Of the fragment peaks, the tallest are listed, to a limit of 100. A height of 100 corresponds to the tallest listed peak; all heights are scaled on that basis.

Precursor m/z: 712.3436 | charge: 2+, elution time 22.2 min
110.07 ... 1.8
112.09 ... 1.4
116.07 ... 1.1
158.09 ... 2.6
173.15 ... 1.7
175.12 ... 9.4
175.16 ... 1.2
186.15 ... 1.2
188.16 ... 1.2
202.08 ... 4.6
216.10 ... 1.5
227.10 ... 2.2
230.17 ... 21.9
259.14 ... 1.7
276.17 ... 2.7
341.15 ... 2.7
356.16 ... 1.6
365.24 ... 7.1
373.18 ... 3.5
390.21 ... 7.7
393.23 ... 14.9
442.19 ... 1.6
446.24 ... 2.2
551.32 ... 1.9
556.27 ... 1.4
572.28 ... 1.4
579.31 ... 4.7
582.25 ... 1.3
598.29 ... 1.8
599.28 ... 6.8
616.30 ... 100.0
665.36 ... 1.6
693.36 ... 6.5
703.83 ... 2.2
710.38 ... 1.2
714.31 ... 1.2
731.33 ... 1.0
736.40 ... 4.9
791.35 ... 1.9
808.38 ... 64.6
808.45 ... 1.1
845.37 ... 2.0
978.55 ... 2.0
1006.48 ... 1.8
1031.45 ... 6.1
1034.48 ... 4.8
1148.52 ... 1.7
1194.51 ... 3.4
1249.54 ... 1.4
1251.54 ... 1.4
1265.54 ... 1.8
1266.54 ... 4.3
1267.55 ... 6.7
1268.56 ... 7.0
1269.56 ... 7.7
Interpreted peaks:
| m/z | ion |
|---|---|
| 112.09 | immonium R-NH3 |
| 158.09 | y1-NH3+ |
| 175.12 | y1+ |
| 216.10 | internal NT |
| 227.10 | internal PE |
| 230.17 | tag ion |
| 259.14 | y2-NH3+ |
| 276.17 | y2+ |
| 341.15 | internal PEN |
| 365.24 | a1+ |
| 373.18 | y3-NH3+ |
| 390.21 | y3+ |
| 393.23 | b1+ |
| 442.19 | internal PENT |
| 551.32 | a2+ |
| 579.31 | b2+ |
| 598.29 | y5-H2O+ |
| 599.28 | y5-NH3+ |
| 616.30 | y5+ |
| 665.36 | a3+ |
| 693.36 | b3+ |
| 703.83 | prec-NH3++ |
| 714.31 | y6-NH3+ |
| 731.33 | y6+ |
| 791.35 | b4-NH3+ |
| 808.38 | b4+ |
| 845.37 | y7+ |
| 1006.48 | a6+ |
| 1031.45 | y8+ |
| 1034.48 | b6+ |
| 1148.52 | b7+ |
Putative peptide: (tmt)-YWNDPENTR (0.99)
Modified residues: a TMT 6/10/11-plex tag on the N-terminus
Theoretical neutral mass: 1422.6731 Da
Backbone bonds with an ion: 7 of 8
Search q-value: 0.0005

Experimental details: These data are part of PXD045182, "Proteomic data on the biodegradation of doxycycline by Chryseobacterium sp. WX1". Sample organism: Chryseobacterium sp. P567. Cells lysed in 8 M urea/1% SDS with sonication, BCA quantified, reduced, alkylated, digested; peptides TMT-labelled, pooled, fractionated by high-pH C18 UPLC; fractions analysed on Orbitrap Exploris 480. Conditions of this sample: strain: WX1; material: cells; time: 24 h; medium: doxycycline degradation medium. Enzymatic digestion was performed using trypsin. MS/MS on Orbitrap Exploris 480, fragmentation by HCD.